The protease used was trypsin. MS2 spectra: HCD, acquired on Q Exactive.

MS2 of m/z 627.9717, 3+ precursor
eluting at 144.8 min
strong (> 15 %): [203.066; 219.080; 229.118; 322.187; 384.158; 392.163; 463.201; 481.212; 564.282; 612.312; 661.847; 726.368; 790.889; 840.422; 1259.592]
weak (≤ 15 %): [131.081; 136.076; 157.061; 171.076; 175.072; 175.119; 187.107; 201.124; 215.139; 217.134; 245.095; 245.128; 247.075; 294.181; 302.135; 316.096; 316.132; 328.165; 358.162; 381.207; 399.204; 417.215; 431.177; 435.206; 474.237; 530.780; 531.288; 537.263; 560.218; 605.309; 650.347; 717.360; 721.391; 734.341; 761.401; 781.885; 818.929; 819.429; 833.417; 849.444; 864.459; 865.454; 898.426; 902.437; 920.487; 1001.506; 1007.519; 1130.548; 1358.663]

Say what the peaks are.
y1 +R: 175.12
y2 +F: 322.19
y5 +PAN[+0.9840]: 605.31
y6 +R: 761.40
y6 2+: 381.21
y8 2+ +AD: 474.24
y9 2+ +L: 530.78
y10 2+ +Y: 612.31
y11 2+ +V: 661.85
y12 2+ +E: 726.37
y13 2+ +E: 790.89
y14 2+ +V: 840.42
b2 +SD: 203.07
b3 +V: 302.14
b4 +E: 431.18
b5 +E: 560.22
y12-H2O 2+: 717.36
y13-H2O 2+: 781.89
b11-H2O: 1259.59
a2: 175.07
int VE-CO: 201.12
int VE: 229.12
int VEE: 358.16
imm Y: 136.08

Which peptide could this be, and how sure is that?
  SDVEEVYLADRPAN[+0.9840]FR: 98%

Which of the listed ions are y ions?
y1, y2, y5, y6, y8, y9, y10, y11, y12, y13 and y14.

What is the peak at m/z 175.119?
Assignment for m/z 175.119: y1, i.e. the last residue (R), charge 1+.